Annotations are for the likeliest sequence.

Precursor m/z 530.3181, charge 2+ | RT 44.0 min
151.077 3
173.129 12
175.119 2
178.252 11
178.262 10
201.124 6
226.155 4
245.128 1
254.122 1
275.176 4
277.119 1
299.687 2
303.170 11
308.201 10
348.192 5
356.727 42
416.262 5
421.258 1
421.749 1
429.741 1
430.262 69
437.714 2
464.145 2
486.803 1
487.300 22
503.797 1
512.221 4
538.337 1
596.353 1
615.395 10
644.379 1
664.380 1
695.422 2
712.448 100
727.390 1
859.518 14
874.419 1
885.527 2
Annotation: y1 +R = 175.12 | y3 +LQ = 416.26 | y4 +A = 487.30 | y5 +K = 615.40 | y5++ = 308.20 | y6 +P = 712.45 | y6++ = 356.73 | y7 +F = 859.52 | y7++ = 430.26 | y8++ +L = 486.80 | b2 +SL = 201.12 | b3 +F = 348.19 | b6 +PKA = 644.38 | b8 +LQ = 885.53 | y5-NH3++ = 299.69 | y6-NH3 = 695.42 | y7-NH3++ = 421.75 | a2 = 173.13 | internal-PK = 226.16 | internal-FP = 245.13 | internal-PKALQ = 538.34
Putative peptide: SLFPKALQR [0.99]
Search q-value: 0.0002
Protein: Adenylate cyclase type 6 (ADCY6, O43306)
Residues: 722-730
Stretches of unproven order: L7-Q8

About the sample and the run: The material is from Homo sapiens. Experimental condition: material: brain tumor tissue; clinical group: medulloblastoma; extract: HLA class I immunoprecipitation (W6/32). There was no protease digestion in this experiment. Fragmentation: CID; instrument: Orbitrap Fusion Lumos.